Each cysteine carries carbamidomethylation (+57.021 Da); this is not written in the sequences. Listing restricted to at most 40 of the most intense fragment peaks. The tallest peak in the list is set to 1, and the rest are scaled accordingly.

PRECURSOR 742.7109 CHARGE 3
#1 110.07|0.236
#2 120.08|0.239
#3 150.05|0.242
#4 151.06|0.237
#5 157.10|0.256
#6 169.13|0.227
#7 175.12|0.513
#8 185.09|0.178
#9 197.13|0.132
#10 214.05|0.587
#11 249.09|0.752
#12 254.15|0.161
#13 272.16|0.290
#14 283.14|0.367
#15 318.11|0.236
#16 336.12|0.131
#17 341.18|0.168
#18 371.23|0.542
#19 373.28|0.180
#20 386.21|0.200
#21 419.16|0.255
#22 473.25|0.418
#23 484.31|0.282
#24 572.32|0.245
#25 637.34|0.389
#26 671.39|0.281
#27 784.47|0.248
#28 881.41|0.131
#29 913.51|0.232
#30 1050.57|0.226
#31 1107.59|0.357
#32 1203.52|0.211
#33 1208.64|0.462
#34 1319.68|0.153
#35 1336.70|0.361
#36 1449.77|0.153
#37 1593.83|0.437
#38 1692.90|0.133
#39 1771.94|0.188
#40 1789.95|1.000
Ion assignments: 110.07 is Imm-H, 157.10 is int VG, 169.13 is int PV-CO, 175.12 is y1, 185.09 is b2-CH4SO, 197.13 is int PV, 249.09 is b2, 254.15 is int PVG, 318.11 is b3-H2O, 336.12 is b3, 341.18 is int PVGS, 386.21 is y3, 419.16 is b4-H2O, 473.25 is y4, 572.32 is y5, 671.39 is y6, 784.47 is y7, 913.51 is y8, 1050.57 is y9, 1107.59 is y10, 1208.64 is y11, 1319.68 is y12-NH3, 1336.70 is y12, 1449.77 is y13, 1593.83 is y15, 1692.90 is y16, 1771.94 is y17-H2O, 1789.95 is y17
Assignment: TM(+15.99)STPVGSIQTGHEIVVSPNR (almost certain)
Chemical formula: C93H156N28O33S | Theoretical neutral mass: 2225.1110 Da | Intensity explained: 69% | Bonds covered: 17 of 20 | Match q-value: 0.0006 | Observed mass: 2225.111 Da | Order not fixed by the main ion series: T1-M2, G7-S8, P19-N20

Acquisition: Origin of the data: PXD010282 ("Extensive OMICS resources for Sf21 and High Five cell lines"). The study covers Spodoptera frugiperda and Trichoplusia ni. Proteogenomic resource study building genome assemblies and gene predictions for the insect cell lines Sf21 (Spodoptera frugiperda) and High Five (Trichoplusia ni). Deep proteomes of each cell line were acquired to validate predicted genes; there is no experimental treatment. The sample: strain: Sf21; material: cells; extract: tryptic peptides, high pH reversed-phase prefractionated; method: MaxQuant Andromeda peak list, HCD FTMS. The digestion used trypsin. The peak lists were processed by MaxQuant, which moves fragments of known charge to their 1+ m/z.